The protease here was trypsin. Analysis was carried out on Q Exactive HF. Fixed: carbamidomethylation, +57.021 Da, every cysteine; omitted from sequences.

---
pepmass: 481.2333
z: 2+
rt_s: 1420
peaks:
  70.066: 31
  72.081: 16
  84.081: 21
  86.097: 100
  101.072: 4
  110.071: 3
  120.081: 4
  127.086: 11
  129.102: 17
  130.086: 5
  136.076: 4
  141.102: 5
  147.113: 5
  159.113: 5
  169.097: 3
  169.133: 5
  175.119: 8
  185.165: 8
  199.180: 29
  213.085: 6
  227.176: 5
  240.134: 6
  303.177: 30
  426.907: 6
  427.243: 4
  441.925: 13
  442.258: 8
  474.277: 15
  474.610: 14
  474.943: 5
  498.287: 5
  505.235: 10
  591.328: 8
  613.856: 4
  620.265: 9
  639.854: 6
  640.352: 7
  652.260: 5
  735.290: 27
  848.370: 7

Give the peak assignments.
175.12 → y1+ +R
303.18 → y2+ +Q
505.24 → y4+ +SD
620.27 → y5+ +D
735.29 → y6+ +D
848.37 → y7+ +L
227.18 → b2+ +LL
199.18 → a2+
86.10 → L/I immonium
101.07 → Q immonium

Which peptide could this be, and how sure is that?
LLDDSDQR
ID confidence: 99%

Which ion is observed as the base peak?
That peak, m/z 86.097, is L/I immonium: the immonium ion of leucine or isoleucine.

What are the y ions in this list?
y1, y2, y4, y5, y6 and y7.